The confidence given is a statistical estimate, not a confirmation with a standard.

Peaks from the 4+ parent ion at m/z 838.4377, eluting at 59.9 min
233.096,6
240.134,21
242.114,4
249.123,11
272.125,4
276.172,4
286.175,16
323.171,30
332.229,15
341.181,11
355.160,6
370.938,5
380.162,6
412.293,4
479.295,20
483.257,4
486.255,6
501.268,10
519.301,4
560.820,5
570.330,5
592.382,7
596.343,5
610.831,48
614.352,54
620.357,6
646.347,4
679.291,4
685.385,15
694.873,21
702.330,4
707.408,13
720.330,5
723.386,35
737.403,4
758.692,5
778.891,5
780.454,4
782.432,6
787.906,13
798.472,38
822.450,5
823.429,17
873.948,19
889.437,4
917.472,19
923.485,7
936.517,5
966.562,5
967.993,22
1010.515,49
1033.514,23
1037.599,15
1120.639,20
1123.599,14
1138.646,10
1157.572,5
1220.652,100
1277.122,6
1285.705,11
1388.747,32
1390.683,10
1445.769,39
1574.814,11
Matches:
1. AIKVGDTLPAATFMTSTAEGPAPISTDDIFKGK [0.99]
Mods: none
Calculated monoisotopic mass: 3349.7116 Da
Precursor error: +3.0 ppm
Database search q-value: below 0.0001
From protein: Glutathione-dependent peroxiredoxin (CCNA_03505, A0A0H3CD91)
Position in protein: 2-34
Measured neutral mass: 3349.722 Da
Residues whose order the peaks leave open: A1-V4, G5-T7, P9-A10, K31-K33
Fragment assignments: 233.096: internal-MT | 240.134: internal-PAA | 249.123: internal-TF | 272.125: internal-VGD | 276.172: internal-FK | 323.171: internal-GPAP | 332.229: y3 | 341.181: internal-PAAT | 355.160: internal-AEGP | 380.162: internal-TFM | 412.293: b4 | 479.295: y4 | 519.301: b11(2+) | 560.820: b12-H2O(2+) | 592.382: y5 | 610.831: y11(2+) | 646.347: y12(2+) | 685.385: b7 | 694.873: y13(2+) | 707.408: y6 | 723.386: y14(2+) | 778.891: y15-H2O(2+) | 780.454: b8-H2O | 787.906: y15(2+) | 798.472: b8 | 822.450: y7 | 823.429: y16(2+) | 873.948: y17(2+) | 889.437: y26(3+) | 917.472: y18(2+) | 923.485: y8 | 966.562: b10 | 967.993: y19(2+) | 1010.515: y9 | 1033.514: y20(2+) | 1037.599: b11 | 1120.639: b12-H2O | 1123.599: y10 | 1138.646: b12 | 1157.572: y22(2+) | 1220.652: y11 | 1277.122: y25(2+) | 1285.705: b13 | 1388.747: y13 | 1445.769: y14 | 1574.814: y15

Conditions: Sample: Caulobacter vibrioides. Experimental condition: strain: NA1000 derivative; material: cells; extract: anti-FLAG co-immunoprecipitation after formaldehyde crosslinking. Protease used: trypsin. How were the spectra acquired? On Q Exactive Plus, using HCD.